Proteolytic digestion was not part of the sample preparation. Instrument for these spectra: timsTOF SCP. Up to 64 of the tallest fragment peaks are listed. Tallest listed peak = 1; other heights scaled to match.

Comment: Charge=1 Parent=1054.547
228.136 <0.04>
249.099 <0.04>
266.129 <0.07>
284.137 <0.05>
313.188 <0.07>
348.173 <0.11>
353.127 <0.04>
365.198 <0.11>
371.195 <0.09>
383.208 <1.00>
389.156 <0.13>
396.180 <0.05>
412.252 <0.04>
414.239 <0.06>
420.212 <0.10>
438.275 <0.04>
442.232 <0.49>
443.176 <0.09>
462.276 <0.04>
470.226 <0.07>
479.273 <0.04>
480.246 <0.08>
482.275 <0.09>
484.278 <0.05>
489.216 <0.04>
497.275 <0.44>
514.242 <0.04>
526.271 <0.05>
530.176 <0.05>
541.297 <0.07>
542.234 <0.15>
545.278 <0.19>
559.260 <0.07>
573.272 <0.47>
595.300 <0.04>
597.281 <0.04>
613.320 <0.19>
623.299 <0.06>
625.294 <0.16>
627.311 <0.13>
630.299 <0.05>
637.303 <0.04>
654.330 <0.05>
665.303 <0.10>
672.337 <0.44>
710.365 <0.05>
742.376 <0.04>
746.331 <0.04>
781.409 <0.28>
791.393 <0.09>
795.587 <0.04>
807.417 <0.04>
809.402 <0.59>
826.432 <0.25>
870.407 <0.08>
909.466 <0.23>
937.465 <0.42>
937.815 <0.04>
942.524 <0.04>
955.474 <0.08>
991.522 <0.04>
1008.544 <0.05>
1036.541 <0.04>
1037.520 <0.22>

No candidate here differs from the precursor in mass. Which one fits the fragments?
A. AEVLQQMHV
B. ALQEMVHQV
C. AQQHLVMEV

B (ALQEMVHQV). b and y ions matched: 3 for A, 11 for B and 1 for C.

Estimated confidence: secure, 99%
Labelled peaks: {"y2-18": 228.136, "internal-HQ": 266.129, "b3": 313.188, "y3-18": 365.198, "internal-LQE": 371.195, "y3": 383.208, "internal-QEM": 389.156, "a4": 414.239, "b4": 442.232, "y4": 482.275, "a5": 545.278, "b5": 573.272, "y5": 613.320, "b6-18": 654.330, "b6": 672.337, "y6": 742.376, "a7": 781.409, "b7-18": 791.393, "b7": 809.402, "y7": 870.407, "a8": 909.466, "b8": 937.465, "prec-18": 1036.541, "prec-17": 1037.520}